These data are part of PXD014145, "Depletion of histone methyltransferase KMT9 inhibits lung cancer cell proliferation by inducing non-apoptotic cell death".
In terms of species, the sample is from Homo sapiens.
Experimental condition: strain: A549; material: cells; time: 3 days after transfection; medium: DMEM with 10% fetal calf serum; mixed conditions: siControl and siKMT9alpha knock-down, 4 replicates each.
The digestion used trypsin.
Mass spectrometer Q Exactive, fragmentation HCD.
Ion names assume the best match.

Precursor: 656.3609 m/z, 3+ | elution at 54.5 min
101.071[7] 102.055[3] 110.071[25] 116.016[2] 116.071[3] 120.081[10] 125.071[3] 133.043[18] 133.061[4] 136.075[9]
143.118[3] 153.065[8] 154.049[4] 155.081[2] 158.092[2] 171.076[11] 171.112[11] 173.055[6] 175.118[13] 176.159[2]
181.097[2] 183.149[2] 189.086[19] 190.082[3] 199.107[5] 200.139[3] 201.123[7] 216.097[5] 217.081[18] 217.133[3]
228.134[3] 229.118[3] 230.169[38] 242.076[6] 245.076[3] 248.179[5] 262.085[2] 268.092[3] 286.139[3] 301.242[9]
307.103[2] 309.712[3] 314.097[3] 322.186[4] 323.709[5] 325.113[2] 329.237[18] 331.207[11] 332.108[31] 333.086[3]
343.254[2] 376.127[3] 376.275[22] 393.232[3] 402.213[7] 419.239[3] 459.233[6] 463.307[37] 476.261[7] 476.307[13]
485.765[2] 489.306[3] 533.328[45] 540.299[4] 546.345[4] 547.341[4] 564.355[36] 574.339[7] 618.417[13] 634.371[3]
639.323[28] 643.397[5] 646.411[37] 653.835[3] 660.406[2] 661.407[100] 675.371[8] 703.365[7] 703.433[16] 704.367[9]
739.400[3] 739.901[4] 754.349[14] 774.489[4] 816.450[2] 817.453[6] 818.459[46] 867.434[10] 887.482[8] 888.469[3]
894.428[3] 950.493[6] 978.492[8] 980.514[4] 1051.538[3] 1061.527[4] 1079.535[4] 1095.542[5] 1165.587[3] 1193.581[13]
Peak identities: 120.081 imm(F) | 133.043 imm(C(cam)) | 143.118 internal GI-CO | 171.076 internal TS-H2O | 171.112 internal GI | 173.055 internal GD | 181.097 internal PT-H2O | 189.086 internal TS | 199.107 internal PT | 200.139 internal NL-CO | 216.097 internal TN | 228.134 internal NL | 230.169 whole tag | 262.085 internal C[+57.0215]T | 286.139 internal IGD | 301.242 a(1) | 329.237 b(1) | 331.207 y(4) 2+ | 333.086 internal GDC[+57.0215] | 376.127 internal C[+57.0215]TN | 376.275 y(1) | 463.307 y(2) | 476.307 b(2) | 533.328 b(3) | 546.345 y(3)-H2O | 564.355 y(3) | 618.417 a(4) | 643.397 y(4)-H2O | 646.411 b(4) | 661.407 y(4) | 703.433 b(5) | 774.489 y(5) | 818.459 b(6) | 950.493 a(7) | 978.492 b(7) | 1051.538 a(8) | 1061.527 b(8)-H2O | 1079.535 b(8) | 1165.587 a(9) | 1193.581 b(9)
Suggested sequence: [+229.1629]-VFGIGDC[+57.0215]TNLPTSK[+229.1629]
Estimated confidence: 0.99
Close rivals: none close
Formula: C81[13C]8H145N19[15N]2O26S
Mass error: +0.5 ppm
Backbone bonds with an ion: 13 of 13
Protein match: Sulfide:quinone oxidoreductase, mitochondrial (SQOR, Q9Y6N5)
Location: 331-344
Taxon: Homo sapiens
Observed mass: 1966.061 Da
Cleavage: one end was not made by the enzyme